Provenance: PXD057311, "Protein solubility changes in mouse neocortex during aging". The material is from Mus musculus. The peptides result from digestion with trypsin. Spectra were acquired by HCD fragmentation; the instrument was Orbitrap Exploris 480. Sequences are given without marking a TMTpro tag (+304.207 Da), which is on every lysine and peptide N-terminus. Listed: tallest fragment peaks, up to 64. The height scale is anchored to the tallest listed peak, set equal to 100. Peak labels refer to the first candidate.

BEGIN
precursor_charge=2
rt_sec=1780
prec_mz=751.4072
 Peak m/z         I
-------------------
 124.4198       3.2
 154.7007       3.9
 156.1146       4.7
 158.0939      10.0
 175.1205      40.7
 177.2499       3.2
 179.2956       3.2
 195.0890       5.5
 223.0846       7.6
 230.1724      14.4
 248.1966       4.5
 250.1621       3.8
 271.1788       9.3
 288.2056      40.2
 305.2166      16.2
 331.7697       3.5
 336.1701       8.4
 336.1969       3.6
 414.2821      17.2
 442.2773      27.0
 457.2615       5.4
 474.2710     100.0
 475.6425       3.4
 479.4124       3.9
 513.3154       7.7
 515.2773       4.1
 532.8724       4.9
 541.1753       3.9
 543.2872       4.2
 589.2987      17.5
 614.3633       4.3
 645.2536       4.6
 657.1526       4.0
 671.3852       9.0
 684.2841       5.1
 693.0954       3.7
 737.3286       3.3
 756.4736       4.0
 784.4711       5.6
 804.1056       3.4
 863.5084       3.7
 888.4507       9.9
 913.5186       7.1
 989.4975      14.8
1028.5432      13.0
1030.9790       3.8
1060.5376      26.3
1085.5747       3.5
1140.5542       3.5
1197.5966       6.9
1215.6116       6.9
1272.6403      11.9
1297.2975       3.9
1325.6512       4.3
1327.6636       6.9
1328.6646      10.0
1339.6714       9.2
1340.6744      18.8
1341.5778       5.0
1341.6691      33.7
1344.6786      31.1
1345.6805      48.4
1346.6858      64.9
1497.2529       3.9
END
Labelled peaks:
y(1)-NH3 158.0939
y(1) 175.1205
y(2)-NH3 271.1788
y(2) 288.2056
tag ion 305.2166
a(1) 414.2821
b(1) 442.2773
b(6)²⁺ 457.2615
y(4) 474.2710
b(2) 513.3154
b(8)²⁺ 543.2872
y(5) 589.2987
b(3) 614.3633
b(4) 671.3852
a(5) 756.4736
b(5) 784.4711
y(8) 888.4507
b(6) 913.5186
y(9) 989.4975
b(7) 1028.5432
y(10) 1060.5376
b(8) 1085.5747
Interpretation: HATGIEDGELR [firm]
Modifications: only the fixed ones; Calculated monoisotopic mass: 1500.7857 Da; Explained intensity: 50%; Backbone bonds with an ion: 10 of 10; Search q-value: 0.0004; Protein match: Cullin-4B (Cul4b, A2A432); Organism: Mus musculus; Measured neutral mass: 1500.800 Da; Order not shown by the fragments: none